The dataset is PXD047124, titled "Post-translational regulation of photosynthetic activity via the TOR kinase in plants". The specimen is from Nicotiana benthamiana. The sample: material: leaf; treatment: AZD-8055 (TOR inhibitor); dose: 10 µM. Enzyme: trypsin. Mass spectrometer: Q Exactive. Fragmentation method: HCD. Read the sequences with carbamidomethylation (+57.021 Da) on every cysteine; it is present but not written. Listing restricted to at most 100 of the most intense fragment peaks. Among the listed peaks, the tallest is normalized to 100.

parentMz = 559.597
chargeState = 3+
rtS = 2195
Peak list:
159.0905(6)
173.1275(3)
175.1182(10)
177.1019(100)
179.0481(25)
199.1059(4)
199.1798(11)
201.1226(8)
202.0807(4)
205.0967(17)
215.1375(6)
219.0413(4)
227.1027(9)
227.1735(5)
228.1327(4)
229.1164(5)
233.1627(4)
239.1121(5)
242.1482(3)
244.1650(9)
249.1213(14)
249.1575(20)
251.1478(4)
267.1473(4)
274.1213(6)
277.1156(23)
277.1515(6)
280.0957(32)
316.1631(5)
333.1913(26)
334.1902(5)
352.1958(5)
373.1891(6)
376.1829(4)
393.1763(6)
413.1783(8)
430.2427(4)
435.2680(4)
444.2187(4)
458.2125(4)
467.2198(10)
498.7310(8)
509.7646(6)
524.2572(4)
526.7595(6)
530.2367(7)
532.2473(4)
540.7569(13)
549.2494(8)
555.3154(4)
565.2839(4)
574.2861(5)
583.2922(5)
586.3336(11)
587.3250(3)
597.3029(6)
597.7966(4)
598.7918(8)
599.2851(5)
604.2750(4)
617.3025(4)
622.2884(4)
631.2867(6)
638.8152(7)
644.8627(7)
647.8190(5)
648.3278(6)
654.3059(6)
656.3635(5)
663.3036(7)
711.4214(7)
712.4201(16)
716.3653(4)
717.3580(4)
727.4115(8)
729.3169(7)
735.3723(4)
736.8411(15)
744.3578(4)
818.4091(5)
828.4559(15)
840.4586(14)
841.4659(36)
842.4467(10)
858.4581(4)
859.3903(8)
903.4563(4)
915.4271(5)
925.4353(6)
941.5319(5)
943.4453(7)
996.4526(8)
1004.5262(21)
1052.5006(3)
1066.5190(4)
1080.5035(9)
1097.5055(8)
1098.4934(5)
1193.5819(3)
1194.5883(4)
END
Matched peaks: 177.1019 [a2], 179.0481 [y1], 205.0967 [b2], 280.0957 [y2], 352.1958 [internal-ITH], 376.1829 [internal-FEV], 393.1763 [y3], 458.2125 [b8-H2O 2+], 467.2198 [internal-EVTH], 498.7310 [y8 2+], 530.2367 [y4], 549.2494 [y9 2+], 598.7918 [y10 2+], 631.2867 [y5], 654.3059 [y11-H2O 2+], 663.3036 [y11 2+], 736.8411 [y12 2+], 744.3578 [y6], 859.3903 [y7], 996.4526 [y8], 1097.5055 [y9]
Top candidate: GFFEVTHDITHLTC, 99%
Modified residues: only the fixed ones | Molecular formula: C75H109N19O23S | Calculated monoisotopic mass: 1675.7664 Da | Matched intensity: 34% | Backbone bonds with an ion: 12 of 13